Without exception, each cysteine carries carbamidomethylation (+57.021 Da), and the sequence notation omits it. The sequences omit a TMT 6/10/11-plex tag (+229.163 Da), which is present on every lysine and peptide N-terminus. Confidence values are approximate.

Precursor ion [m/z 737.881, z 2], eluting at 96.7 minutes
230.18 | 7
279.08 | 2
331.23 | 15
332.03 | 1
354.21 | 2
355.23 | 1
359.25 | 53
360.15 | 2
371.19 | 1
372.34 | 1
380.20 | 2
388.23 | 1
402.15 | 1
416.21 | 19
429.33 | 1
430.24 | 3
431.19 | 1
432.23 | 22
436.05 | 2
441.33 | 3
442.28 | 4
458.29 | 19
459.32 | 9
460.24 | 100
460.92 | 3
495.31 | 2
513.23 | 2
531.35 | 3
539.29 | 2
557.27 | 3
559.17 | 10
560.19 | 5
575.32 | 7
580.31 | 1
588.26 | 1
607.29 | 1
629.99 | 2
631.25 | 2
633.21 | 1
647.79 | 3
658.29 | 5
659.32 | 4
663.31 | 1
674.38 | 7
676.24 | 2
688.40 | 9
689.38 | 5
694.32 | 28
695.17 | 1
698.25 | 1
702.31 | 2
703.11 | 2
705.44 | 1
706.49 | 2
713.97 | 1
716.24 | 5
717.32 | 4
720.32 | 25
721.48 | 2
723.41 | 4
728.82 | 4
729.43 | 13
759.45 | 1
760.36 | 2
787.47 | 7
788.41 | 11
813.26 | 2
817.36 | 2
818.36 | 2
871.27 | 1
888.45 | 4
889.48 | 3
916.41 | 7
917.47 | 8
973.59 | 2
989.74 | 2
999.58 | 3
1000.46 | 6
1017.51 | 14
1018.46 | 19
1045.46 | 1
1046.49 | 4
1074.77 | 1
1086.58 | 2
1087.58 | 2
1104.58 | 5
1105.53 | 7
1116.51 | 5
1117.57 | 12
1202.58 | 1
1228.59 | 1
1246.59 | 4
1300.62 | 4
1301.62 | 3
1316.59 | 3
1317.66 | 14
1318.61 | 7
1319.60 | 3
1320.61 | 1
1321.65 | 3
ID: EAEVETESPVR (near certain)
Modified residues: only the fixed ones; Calculated monoisotopic mass: 1473.7514 Da; Explained intensity: 29%; Bond coverage: 9 of 10; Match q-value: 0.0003; Protein match: peptidylprolyl isomerase (Fkbp11, A6KCA2); Protein positions: 26-36; Neutral mass: 1473.747 Da
Annotated peaks: 458.29 y4+, 688.40 y6+ +TE, 817.36 y7+ +E, 916.41 y8+ +V, 1116.51 y10+ +AE, 359.25 b1+ +E, 430.24 b2+ +A, 658.29 b4+ +EV, 787.47 b5+ +E, 888.45 b6+ +T, 1017.51 b7+ +E, 1104.58 b8+ +S, 1300.62 b10+ +PV, 441.33 y4-NH3+, 999.58 b7-H2O+, 331.23 a1+, 531.35 a3+, 559.17 b3+ or y10++, 360.15 b1+ 13C, 689.38 y6+ 13C, 1301.62 b10+ 13C

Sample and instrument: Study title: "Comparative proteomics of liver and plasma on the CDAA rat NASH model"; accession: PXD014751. The sample was sourced from Rattus norvegicus. Recorded for this sample: strain: Han Wistar (RjHan:WI); time: 12 weeks on diet; diet: CDAA and CSAA animals mixed in one TMT plex. The peptides result from digestion with trypsin. Spectra from Orbitrap Fusion Lumos, fragmentation method CID. The fragment scans are low resolution (about ±0.5 m/z).